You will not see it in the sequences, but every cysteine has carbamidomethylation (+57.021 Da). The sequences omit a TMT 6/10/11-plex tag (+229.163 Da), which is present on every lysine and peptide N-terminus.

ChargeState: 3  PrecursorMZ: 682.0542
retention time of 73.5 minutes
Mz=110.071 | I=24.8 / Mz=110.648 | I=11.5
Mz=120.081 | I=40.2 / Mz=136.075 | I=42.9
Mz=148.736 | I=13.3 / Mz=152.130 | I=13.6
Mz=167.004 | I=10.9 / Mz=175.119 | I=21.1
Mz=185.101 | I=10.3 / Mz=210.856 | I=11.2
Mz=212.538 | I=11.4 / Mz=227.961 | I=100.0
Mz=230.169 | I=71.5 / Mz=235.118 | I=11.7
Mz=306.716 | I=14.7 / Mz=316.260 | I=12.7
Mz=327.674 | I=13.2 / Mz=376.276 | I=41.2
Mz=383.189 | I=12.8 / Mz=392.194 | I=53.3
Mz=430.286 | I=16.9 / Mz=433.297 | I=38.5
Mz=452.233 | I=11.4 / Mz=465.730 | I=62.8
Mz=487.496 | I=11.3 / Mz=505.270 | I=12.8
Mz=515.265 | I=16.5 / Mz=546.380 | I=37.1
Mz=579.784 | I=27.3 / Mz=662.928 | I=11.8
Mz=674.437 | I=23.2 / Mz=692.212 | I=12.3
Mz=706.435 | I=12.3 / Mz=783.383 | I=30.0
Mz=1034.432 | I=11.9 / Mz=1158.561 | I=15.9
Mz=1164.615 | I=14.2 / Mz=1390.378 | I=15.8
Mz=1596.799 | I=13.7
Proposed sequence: AHDTEFVEVIQLGK, probability 99%
Calculated monoisotopic mass: 2043.1406 Da
Error: +0.1 ppm
Matched intensity: 54%
Backbone bonds with an ion: 9 of 13
From protein: Karst, isoform E (kst, A8JNJ6)
Protein positions: 1288-1301
Organism: Drosophila melanogaster
Residues whose order the peaks leave open: A1-T4, V9-I10
Assigned peaks: cleaved tag at 230.17, b6²⁺ at 465.73, b5²⁺ at 392.19, y1 at 376.28, F immonium at 120.08, y2 at 433.30, y3 at 546.38, b5 at 783.38, b8²⁺ at 579.78, H immonium at 110.07, y4 at 674.44, b7²⁺ at 515.27, b8 at 1158.56, b4²⁺ at 327.67, b5-H2O²⁺ at 383.19

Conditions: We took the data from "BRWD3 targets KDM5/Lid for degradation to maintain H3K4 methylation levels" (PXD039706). The sample was taken from Drosophila melanogaster. Sample conditions: material: embryos; time: 18-24 h after egg laying; extract: anti-HA immunoprecipitation; mixed conditions: BRWD3-HA IP and Oregon-R control IP, 3 replicates each. Digestion of the proteins employed trypsin. The spectra come from Orbitrap Fusion, and fragmentation was by HCD.